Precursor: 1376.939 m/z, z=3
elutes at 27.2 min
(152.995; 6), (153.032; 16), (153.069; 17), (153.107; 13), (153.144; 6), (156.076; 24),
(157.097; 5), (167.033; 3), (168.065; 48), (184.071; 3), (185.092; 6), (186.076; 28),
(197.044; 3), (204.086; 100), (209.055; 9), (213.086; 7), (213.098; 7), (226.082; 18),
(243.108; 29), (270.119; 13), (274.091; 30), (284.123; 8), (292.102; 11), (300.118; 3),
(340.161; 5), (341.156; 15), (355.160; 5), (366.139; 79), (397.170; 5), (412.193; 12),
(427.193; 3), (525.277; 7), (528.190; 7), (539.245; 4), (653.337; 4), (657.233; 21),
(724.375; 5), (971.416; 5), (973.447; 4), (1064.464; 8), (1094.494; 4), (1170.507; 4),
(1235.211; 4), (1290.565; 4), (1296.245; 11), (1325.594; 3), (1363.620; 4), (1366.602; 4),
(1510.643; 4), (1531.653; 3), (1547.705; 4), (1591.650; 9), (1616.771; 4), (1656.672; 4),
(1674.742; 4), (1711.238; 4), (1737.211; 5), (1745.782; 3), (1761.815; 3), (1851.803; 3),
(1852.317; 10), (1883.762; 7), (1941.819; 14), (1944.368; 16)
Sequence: NQPSPDAAASQTQTSPAHPSVDPC(cam)TEESEEQQAQLAAGGH
ID confidence: fairly high
Calculated monoisotopic mass: 4127.7999 Da; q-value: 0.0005; Observed mass: 4127.795 Da; Order not shown by the fragments: N1-Q2, P5-D6, A9-T14, S15-H18, P19-D22, P23-E27, S28-E29, E30-Q32
Marked peaks: {"y1": 156.076, "y2": 213.098, "b2-NH3": 226.082, "b2": 243.108, "y3": 270.119, "PDA internal": 284.123, "SPD internal": 300.118, "b3": 340.161, "y4": 341.156, "PDAA internal": 355.160, "PSPD internal": 397.170, "y5": 412.193, "b4": 427.193, "y6": 525.277, "PSPDAA internal": 539.245, "y7": 653.337, "y8": 724.375, "y18++": 971.416, "b22++": 1094.494, "y22++": 1170.507, "y38+++": 1296.245, "y13": 1325.594, "y26++": 1366.602, "b29++": 1510.643, "y32++": 1674.742, "y34++": 1745.782, "y36++": 1851.803, "y36++ M+1": 1852.317, "y18": 1941.819}

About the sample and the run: Digested with trypsin. The experiment used HCD for fragmentation.